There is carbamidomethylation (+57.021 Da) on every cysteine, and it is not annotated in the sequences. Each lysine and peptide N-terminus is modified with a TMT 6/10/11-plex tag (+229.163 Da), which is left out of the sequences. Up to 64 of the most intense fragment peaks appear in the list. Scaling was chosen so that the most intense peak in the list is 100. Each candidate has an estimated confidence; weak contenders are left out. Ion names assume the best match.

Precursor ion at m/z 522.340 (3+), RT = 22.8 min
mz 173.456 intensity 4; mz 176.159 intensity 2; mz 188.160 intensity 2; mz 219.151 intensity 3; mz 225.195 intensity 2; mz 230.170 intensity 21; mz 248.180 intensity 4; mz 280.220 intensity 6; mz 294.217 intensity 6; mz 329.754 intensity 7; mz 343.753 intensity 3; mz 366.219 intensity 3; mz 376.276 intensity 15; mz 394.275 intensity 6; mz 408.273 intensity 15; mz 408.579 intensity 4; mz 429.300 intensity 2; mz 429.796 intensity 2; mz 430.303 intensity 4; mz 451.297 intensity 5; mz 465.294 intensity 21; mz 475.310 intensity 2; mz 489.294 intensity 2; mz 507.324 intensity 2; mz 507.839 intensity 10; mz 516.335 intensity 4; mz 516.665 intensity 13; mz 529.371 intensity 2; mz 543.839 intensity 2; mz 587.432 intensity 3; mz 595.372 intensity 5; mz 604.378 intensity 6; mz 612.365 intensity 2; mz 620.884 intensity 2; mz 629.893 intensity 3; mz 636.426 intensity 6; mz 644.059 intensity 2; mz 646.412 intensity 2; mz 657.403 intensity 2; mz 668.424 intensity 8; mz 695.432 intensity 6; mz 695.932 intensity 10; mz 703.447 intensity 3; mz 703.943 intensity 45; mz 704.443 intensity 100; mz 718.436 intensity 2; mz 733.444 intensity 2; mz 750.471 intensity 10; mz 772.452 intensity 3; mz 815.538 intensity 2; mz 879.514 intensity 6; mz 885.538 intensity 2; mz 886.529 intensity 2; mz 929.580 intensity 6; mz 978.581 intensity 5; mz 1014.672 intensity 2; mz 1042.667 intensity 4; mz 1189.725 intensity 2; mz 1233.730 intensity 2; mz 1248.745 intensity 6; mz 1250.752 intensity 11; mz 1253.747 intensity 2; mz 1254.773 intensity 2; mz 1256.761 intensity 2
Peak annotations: 230.170 -> cleaved tag | 294.217 -> b1^2 | 343.753 -> b2^2 | 376.276 -> y1 | 408.273 -> b3^2 | 465.294 -> b4^2 | 516.335 -> p-H2O^3 | 516.665 -> p-NH3^3 | 587.432 -> b1 | 595.372 -> b6^2 | 636.426 -> y3 | 733.444 -> y4-NH3 | 750.471 -> y4 | 815.538 -> b3 | 879.514 -> y5 | 929.580 -> b4 | 978.581 -> y6 | 1014.672 -> a5 | 1042.667 -> b5 | 1189.725 -> b6
Rank 1: KVENIFK (almost certain)
Calculated mass: 1563.9957 Da
Bonds covered: 6 of 6
Observed mass: 1563.998 Da
Order not shown by the fragments: none

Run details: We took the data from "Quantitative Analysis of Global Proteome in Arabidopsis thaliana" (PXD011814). The sample comes from Arabidopsis thaliana. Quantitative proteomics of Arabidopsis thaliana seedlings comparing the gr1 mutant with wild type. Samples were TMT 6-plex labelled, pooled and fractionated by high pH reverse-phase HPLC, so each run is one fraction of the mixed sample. Sample conditions: material: seedling. The digestion used trypsin. Acquisition: HCD on Q Exactive.